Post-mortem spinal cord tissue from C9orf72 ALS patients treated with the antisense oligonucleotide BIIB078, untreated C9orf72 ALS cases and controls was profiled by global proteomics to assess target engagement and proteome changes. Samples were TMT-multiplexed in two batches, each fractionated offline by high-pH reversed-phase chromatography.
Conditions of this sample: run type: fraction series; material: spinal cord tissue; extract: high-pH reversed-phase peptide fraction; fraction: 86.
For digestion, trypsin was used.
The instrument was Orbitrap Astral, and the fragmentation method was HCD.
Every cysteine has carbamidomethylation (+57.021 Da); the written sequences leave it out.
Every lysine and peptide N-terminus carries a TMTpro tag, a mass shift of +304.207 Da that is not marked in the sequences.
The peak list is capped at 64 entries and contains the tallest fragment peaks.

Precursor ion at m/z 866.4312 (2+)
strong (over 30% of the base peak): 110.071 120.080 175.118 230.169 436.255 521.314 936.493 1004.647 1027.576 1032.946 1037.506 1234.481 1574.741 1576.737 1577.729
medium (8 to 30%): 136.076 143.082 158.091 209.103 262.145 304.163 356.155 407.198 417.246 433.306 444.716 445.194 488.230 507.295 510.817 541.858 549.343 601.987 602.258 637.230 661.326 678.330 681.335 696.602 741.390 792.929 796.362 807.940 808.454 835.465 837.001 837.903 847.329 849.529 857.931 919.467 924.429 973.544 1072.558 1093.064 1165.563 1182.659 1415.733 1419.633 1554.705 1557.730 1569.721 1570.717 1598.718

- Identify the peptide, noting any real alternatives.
  MMNDQLMFLER
Probability: 99%

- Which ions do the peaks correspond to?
  120.080 [F immonium], 158.091 [y1-NH3], 175.118 [y1], 304.163 [y2], 417.246 [y3], 436.255 [b1], 678.330 [y5-NH3], 681.335 [b3], 796.362 [b4], 919.467 [y7-NH3], 924.429 [b5], 936.493 [y7], 1037.506 [b6], 1165.563 [y9], 1557.730 [b10]

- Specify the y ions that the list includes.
  y1, y2, y3, y7 and y9.

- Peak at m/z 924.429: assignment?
  m/z 924.429: b5, the first 5 residues (MMNDQ), charge 1+.